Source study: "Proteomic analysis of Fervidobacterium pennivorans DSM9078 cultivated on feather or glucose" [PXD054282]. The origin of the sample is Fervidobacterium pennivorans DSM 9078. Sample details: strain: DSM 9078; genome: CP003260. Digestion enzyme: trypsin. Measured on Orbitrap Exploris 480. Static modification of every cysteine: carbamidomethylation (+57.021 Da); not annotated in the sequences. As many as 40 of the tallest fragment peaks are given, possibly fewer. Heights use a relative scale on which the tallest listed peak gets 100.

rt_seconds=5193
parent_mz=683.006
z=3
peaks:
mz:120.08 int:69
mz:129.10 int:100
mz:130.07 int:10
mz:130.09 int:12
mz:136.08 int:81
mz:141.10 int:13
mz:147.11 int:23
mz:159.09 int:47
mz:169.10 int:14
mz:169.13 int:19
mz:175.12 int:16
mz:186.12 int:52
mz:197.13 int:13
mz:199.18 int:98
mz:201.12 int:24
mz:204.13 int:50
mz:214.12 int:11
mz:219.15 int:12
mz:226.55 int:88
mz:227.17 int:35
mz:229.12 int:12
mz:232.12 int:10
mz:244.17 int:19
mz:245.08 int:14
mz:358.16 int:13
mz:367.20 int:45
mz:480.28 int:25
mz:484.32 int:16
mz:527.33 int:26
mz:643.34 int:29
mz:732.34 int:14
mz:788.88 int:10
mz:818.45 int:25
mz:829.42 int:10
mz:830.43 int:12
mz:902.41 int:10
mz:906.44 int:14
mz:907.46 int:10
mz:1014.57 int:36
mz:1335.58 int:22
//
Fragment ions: 147.11 is y1 +K; 204.13 is y2 +G; 367.20 is y3 +Y; 480.28 is y4 +L; 643.34 is y5 +Y; 829.42 is y6 +W; 1335.58 is y10; 732.34 is y11(2+) +K; 788.88 is y12(2+) +L; 227.17 is b2 +II; 129.10 is y1-18; 130.09 is y1-17; 186.12 is y2-18; 902.41 is y14-17(2+); 199.18 is a2; 201.12 is internal DL-28; 229.12 is internal DL; 245.08 is internal ED; 358.16 is internal IED; 120.08 is F immonium; 136.08 is Y immonium; 159.09 is W immonium
Shortlist:
1. IIEDLKEDDFWYLYGK - confident
Modifications: none
Chemical formula: C98H139N19O29
Share of listed intensity explained: 69%
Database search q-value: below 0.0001
Precursor neutral mass: 2045.996 Da